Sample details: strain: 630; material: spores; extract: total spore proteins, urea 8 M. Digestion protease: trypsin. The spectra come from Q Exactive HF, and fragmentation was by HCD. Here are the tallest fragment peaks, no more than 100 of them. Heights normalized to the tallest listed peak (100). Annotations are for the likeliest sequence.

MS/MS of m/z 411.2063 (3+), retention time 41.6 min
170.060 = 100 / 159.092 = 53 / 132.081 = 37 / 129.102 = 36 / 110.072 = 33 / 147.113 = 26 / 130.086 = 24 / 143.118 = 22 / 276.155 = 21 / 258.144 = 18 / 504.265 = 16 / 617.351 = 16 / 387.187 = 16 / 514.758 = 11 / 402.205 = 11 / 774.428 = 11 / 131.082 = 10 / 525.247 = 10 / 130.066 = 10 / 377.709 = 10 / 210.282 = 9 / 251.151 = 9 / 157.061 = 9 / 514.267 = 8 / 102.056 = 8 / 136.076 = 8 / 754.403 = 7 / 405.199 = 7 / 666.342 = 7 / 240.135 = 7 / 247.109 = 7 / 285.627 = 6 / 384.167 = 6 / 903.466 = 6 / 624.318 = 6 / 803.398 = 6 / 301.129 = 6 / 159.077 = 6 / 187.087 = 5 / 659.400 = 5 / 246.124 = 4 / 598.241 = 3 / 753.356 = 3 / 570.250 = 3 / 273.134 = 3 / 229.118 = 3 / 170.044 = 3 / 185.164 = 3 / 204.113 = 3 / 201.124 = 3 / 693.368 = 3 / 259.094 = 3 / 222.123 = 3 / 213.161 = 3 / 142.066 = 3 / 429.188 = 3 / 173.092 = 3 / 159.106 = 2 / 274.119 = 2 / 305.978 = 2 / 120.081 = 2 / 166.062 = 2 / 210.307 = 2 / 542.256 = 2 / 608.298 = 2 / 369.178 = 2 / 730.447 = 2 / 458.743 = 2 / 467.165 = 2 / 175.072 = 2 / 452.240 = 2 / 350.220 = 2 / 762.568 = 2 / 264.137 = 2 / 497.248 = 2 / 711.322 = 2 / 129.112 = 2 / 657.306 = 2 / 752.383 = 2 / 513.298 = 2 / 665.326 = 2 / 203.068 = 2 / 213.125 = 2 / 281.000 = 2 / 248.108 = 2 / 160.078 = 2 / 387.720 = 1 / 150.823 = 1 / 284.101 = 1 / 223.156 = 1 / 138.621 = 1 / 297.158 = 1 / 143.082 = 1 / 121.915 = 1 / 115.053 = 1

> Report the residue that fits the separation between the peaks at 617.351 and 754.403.
Between the peaks lies a gap of 137.052, matching histidine (H), for which the residue mass is 137.059.

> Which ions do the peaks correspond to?
147.113: y(1), 276.155: y(2), 405.199: y(3), 504.265: y(4), 617.351: y(5), 754.403: y(6), 377.709: y(6)²⁺, 129.102: y(1)-H2O, 130.086: y(1)-NH3, 258.144: y(2)-H2O, 130.066: y(2)-NH3²⁺, 387.187: y(3)-H2O, 514.267: y(8)-H2O²⁺, 514.758: y(8)-NH3²⁺, 598.241: b(4)-NH3, 711.322: b(5)-NH3, 350.220: internal-HLV, 429.188: internal-QYH, 102.056: immonium E, 110.072: immonium H, 136.076: immonium Y, 159.092: immonium W

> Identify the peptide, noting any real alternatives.
WQYHLVEEK 0.99

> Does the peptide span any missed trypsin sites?
Zero missed sites.

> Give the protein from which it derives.
Peptidase, U32 family (CD630_12280, Q18B88), residues 202 to 210.